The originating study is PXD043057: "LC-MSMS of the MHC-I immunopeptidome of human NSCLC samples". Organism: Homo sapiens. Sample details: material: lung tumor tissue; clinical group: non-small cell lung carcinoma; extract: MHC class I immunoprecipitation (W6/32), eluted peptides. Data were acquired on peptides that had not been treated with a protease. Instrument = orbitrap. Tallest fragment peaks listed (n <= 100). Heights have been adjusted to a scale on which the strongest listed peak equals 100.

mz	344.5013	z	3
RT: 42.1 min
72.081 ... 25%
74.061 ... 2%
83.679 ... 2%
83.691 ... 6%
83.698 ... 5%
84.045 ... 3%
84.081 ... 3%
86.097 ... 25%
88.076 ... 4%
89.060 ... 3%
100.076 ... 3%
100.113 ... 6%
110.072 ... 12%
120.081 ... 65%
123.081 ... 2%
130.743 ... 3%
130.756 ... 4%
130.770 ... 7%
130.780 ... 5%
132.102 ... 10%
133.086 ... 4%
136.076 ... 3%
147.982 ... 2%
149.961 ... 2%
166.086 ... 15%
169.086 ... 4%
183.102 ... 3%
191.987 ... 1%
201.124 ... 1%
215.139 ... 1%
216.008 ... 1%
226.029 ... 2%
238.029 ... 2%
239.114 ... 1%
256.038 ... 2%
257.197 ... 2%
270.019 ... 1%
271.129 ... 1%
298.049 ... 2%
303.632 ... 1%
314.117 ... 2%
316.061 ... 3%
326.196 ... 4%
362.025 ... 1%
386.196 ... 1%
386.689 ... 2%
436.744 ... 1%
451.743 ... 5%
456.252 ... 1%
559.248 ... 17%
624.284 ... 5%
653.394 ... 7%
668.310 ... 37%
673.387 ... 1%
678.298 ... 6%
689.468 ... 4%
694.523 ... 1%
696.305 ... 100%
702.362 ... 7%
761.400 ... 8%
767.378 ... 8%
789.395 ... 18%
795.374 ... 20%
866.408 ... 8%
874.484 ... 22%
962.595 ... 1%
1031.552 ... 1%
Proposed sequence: TRADDHVAF (confident, 99%)
Elemental formula: C44H66N14O15
Calculated mass: 1030.4832 Da
Bonds covered: 4 of 8
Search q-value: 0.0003
Protein: Leiomodin-1 (LMOD1, P29536)
Organism: Homo sapiens
Order taken from the database: T1-D5
What each peak is:
| m/z | ion |
|---|---|
| 72.081 | immonium V |
| 74.061 | a1 |
| 110.072 | immonium H |
| 120.081 | immonium F |
| 166.086 | y1 |
| 559.248 | b5 |
| 668.310 | a6 |
| 678.298 | b6-H2O |
| 696.305 | b6 |
| 767.378 | a7 |
| 795.374 | b7 |
| 866.408 | b8 |